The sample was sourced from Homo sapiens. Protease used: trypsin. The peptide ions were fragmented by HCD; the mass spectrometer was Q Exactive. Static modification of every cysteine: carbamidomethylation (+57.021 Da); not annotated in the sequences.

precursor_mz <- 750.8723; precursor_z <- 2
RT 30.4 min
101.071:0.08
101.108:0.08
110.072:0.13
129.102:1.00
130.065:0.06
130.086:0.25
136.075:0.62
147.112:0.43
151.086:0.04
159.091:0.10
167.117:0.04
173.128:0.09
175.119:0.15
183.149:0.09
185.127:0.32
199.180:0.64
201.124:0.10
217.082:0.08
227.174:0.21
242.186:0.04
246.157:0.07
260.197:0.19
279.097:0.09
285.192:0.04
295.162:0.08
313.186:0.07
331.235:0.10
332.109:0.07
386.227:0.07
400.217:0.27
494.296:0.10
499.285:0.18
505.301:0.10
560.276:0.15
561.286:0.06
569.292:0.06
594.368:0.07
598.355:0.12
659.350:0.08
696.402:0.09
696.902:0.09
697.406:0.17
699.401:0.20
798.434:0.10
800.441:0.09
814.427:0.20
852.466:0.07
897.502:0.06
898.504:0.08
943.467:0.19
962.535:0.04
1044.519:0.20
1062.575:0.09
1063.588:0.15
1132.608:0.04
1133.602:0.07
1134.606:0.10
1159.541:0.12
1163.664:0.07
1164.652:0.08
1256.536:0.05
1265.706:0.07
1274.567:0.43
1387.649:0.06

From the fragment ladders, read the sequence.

Taking the precursor at m/z 750.8723 with its charge of 2+, we get a neutral mass of 1499.730 Da.

y series read C-terminus first; origin at water plus a proton (19.018):
y1 185.127: +166.109 = R(+10.01)
y2 313.186: +128.059 = Q
y3 400.217: +87.031 = S
y4 499.285: +99.068 = V
y5 598.355: +99.070 = V
y6 699.401: +101.046 = T
y7 814.427: +115.026 = D
y8 943.467: +129.040 = E
y9 1044.519: +101.052 = T
y10 1159.541: +115.022 = D
y11 1274.567: +115.026 = D
y12 1387.649: +113.082 = L/I
From the last y ion up to MH+: 113.09 = L/I

It matches ILDDTEDTVVSQR(+10.01), which is 1499.734 Da by calculation. The ladders do not distinguish L from I.

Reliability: almost certain
Fragment matches:
101.071 immonium Q
167.117 y(1)-H2O
185.127 y(1)
199.180 a(2)
227.174 b(2)
313.186 y(2)
332.109 DDT internal
400.217 y(3)
499.285 y(4)
598.355 y(5)
699.401 y(6)
814.427 y(7)
943.467 y(8)
1044.519 y(9)
1159.541 y(10)
1274.567 y(11)
1387.649 y(12)